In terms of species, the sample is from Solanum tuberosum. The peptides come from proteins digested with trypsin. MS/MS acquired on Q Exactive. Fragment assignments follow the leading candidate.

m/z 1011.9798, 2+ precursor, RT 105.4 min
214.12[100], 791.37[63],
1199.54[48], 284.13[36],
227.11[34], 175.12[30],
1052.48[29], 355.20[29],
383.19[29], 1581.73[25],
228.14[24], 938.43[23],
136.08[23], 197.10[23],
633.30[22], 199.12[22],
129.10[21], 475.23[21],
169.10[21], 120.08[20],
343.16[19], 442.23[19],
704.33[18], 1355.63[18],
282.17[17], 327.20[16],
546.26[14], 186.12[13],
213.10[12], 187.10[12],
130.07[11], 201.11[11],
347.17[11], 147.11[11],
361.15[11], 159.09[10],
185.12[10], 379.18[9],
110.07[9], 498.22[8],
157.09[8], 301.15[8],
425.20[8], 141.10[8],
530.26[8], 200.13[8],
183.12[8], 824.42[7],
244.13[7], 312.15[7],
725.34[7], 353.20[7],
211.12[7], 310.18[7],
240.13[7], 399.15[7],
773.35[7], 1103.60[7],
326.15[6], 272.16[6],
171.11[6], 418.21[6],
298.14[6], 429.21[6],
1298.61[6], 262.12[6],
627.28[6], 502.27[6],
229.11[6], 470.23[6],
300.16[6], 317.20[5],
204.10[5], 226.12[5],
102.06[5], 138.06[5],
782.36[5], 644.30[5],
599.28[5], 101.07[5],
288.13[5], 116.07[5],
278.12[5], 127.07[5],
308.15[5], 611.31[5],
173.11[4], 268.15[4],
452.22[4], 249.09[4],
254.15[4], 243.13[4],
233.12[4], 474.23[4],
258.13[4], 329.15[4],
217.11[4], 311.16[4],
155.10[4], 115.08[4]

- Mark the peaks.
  {"y1": 175.12, "y3": 347.17, "y4": 418.21, "y5": 475.23, "y6": 546.26, "y7": 633.30, "y8": 704.33, "y9": 791.37, "y10": 938.43, "y11": 1052.48, "y12": 1199.54, "y13": 1298.61, "y14": 1355.63, "y16": 1581.73, "b2": 214.12, "b4": 442.23, "b7": 725.34, "b8": 824.42, "y9-H2O": 773.35, "y16-H2O^2+": 782.36, "b4-NH3": 425.20, "internal-NL": 228.14, "internal-FN": 262.12, "internal-PEG": 284.13, "internal-NLD": 343.16, "internal-PEGV": 383.19, "internal-DPEG": 399.15, "internal-PEGVF": 530.26, "internal-PEGVFN": 644.30, "imm. E": 102.06, "imm. F": 120.08}

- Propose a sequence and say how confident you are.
  VNLDPEGVFNFSASAGAGDR, very high, 99%